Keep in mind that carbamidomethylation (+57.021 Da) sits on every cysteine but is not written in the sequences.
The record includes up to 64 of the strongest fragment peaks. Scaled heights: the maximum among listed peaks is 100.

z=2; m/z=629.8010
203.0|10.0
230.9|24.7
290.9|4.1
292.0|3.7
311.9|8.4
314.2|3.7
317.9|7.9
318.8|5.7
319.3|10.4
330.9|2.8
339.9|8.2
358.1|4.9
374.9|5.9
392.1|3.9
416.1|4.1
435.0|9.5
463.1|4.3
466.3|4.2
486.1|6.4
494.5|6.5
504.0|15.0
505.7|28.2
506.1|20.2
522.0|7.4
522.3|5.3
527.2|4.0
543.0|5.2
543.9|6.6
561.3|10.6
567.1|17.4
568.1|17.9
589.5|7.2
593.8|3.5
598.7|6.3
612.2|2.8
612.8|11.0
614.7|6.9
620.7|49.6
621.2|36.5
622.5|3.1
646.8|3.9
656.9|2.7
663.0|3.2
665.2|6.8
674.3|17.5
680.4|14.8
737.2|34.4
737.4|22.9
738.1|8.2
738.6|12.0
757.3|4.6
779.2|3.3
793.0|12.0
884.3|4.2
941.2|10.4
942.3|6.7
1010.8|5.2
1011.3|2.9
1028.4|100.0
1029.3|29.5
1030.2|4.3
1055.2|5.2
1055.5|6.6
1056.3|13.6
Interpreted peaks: 1028.4 [y10] | 620.7 [parent-H2O(2+)] | 737.2 [y7] | 1029.3 [y10 isotope] | 505.7 [y10-H2O(2+)] | 230.9 [b2] | 674.3 [b7-H2O] | 567.1 [y5] | 504.0 [b5-H2O] | 680.4 [y6] | 793.0 [b8] | 561.3 [b6-H2O] | 941.2 [y9] | 203.0 [a2] | 317.9 [b3] | 522.0 [b5] | 942.3 [y9 isotope] | 1055.5 [b10] | 374.9 [b4] | 466.3 [y4] | 884.3 [y8] | 1011.3 [y10-NH3]
Potential peptides:
1. TESGFGITFN[Deamidated]GK	very high
PTMs: deamidation on N10; Calculated mass: 1257.5877 Da; Error: -0.2 ppm; Intensity explained: 57%; Cleavages seen: 8 of 11

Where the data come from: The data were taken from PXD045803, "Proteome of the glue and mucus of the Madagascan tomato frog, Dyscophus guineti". This sample is of Dyscophus guineti origin. Sample conditions: time: adult. Proteolytic enzyme: trypsin. What were the spectra measured on? Q Exactive. Fragment tolerance: 0.5 m/z.